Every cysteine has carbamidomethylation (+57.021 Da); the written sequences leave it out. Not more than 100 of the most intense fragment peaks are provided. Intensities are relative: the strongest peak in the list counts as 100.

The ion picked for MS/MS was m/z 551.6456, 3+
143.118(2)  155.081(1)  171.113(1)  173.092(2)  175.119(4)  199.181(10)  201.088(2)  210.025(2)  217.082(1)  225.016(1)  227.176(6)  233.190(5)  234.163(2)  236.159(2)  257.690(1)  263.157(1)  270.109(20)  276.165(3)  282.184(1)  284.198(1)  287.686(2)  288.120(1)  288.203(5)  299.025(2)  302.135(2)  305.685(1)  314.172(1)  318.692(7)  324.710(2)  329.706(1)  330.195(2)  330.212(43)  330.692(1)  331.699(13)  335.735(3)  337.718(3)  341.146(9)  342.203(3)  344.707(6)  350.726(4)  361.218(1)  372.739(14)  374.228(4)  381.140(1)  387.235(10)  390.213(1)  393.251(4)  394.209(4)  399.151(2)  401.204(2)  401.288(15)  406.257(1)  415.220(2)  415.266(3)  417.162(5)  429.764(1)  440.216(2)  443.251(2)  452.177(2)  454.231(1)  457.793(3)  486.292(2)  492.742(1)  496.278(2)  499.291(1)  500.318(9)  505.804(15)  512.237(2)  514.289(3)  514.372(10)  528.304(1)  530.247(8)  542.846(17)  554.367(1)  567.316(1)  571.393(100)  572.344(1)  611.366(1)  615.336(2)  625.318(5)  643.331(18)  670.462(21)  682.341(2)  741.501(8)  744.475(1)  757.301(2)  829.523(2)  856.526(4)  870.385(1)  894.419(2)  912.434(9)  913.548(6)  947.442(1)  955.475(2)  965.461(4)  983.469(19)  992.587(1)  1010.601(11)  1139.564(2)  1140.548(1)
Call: ILDTAEPGDAVGLLLR (0.99)
Mods: none
Elemental formula: C73H125N19O24
Matched intensity: 62%
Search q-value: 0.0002
From protein: Elongation factor Tu (tuf, Q3ZXX3)
Species: Dehalococcoides mccartyi
Measured neutral mass: 1651.915 Da
Identified fragments: internal AV-CO at 143.118, internal PG at 155.081, internal AV at 171.113, internal TA at 173.092, y1 at 175.119, a2 at 199.181, internal AE at 201.088, internal DT at 217.082, b2 at 227.176, y4++ at 257.690, internal PGD at 270.109, internal GLL at 284.198, internal DTA at 288.120, y2 at 288.203, internal TAE at 302.135, y6++ at 335.735, internal PGDA at 341.146, b3 at 342.203, internal EPGD at 399.151, internal LDTA at 401.204, y3 at 401.288, internal DTAE at 417.162, internal PGDAV at 440.216, b4 at 443.251, a5 at 486.292, b5-H2O at 496.278, y10++ at 505.804, b5 at 514.289, y4 at 514.372, y5-NH3 at 554.367, y5 at 571.393, a6 at 615.336, b6-H2O at 625.318, b6 at 643.331, y6 at 670.462, y7 at 741.501, y8 at 856.526, b9-H2O at 894.419, b9 at 912.434, y9 at 913.548, a10 at 955.475, b10-H2O at 965.461, b10 at 983.469, y10-H2O at 992.587, y10 at 1010.601, b12 at 1139.564

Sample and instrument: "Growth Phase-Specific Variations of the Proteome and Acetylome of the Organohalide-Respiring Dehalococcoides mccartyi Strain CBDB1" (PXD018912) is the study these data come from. The analysed material came from Dehalococcoides mccartyi CBDB1. The study examines how the proteome and the lysine acetylome of the organohalide-respiring bacterium Dehalococcoides mccartyi strain CBDB1 change across growth phases when it grows on 1,2,3-trichlorobenzene. Triplicate cultures were harvested in exponential and stationary phase. A second experiment also covered the inoculum and a control culture without electron acceptor, alongside transcript quantification of reductive dehalogenase genes. The sample: strain: CBDB1; material: cells; medium: carbonate-buffered synthetic medium with acetate, hydrogen and 1,2,3-trichlorobenzene. Proteolytic enzyme: trypsin.